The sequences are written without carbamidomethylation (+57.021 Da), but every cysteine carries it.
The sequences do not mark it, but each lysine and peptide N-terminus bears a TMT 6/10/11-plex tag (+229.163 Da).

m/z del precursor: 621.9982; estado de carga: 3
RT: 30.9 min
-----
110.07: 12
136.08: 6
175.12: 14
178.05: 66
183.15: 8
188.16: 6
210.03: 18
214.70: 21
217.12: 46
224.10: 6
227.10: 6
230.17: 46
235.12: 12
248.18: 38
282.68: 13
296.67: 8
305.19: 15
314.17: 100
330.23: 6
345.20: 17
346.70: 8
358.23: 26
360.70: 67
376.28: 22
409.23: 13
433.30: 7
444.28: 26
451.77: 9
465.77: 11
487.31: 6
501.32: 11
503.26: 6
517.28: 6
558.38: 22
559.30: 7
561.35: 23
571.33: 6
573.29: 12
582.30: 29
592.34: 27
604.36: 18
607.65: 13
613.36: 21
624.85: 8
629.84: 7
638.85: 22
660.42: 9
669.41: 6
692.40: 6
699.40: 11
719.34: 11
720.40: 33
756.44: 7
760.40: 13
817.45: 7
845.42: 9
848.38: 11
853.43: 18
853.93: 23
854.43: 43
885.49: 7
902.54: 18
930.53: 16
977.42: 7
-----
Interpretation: DSASEEEARVGAGK
Match confidence: 90%
Also possible: nothing close
PTMs: only the fixed ones
Chemical formula: C71[13C]8H132N20[15N]2O29
Calculated monoisotopic mass: 1862.9740 Da
Mass error: -0.6 ppm
Bond coverage: 9 of 13
Protein match: Cell growth-regulating nucleolar protein (LYAR, Q9NX58)
Residues: 257-270
Taxon: Homo sapiens
Measured neutral mass: 1862.973 Da
Order not shown by the fragments: S2-A3, S4-E5, A8-R9, G11-A12
Assigned peaks:
-----
110.07: 12 <unassigned>
136.08: 6 <unassigned>
175.12: 14 <unassigned>
178.05: 66 <unassigned>
183.15: 8 <unassigned>
188.16: 6 <unassigned>
210.03: 18 <unassigned>
214.70: 21 <unassigned>
217.12: 46 <unassigned>
224.10: 6 <unassigned>
227.10: 6 <unassigned>
230.17: 46 <cleaved tag>
235.12: 12 <unassigned>
248.18: 38 <unassigned>
282.68: 13 <unassigned>
296.67: 8 <unassigned>
305.19: 15 <unassigned>
314.17: 100 <unassigned>
330.23: 6 <unassigned>
345.20: 17 <b1>
346.70: 8 <unassigned>
358.23: 26 <unassigned>
360.70: 67 <unassigned>
376.28: 22 <y1>
409.23: 13 <unassigned>
433.30: 7 <y2>
444.28: 26 <y7++>
451.77: 9 <unassigned>
465.77: 11 <unassigned>
487.31: 6 <y3-NH3>
501.32: 11 <unassigned>
503.26: 6 <b3>
517.28: 6 <unassigned>
558.38: 22 <unassigned>
559.30: 7 <unassigned>
561.35: 23 <y4>
571.33: 6 <unassigned>
573.29: 12 <unassigned>
582.30: 29 <unassigned>
592.34: 27 <unassigned>
604.36: 18 <unassigned>
607.65: 13 <unassigned>
613.36: 21 <unassigned>
624.85: 8 <unassigned>
629.84: 7 <unassigned>
638.85: 22 <unassigned>
660.42: 9 <y5>
669.41: 6 <unassigned>
692.40: 6 <unassigned>
699.40: 11 <unassigned>
719.34: 11 <b5>
720.40: 33 <unassigned>
756.44: 7 <unassigned>
760.40: 13 <y13++>
817.45: 7 <unassigned>
845.42: 9 <unassigned>
848.38: 11 <b6>
853.43: 18 <unassigned>
853.93: 23 <unassigned>
854.43: 43 <unassigned>
885.49: 7 <unassigned>
902.54: 18 <unassigned>
930.53: 16 <unassigned>
977.42: 7 <b7>
-----

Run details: The sample was digested using trypsin.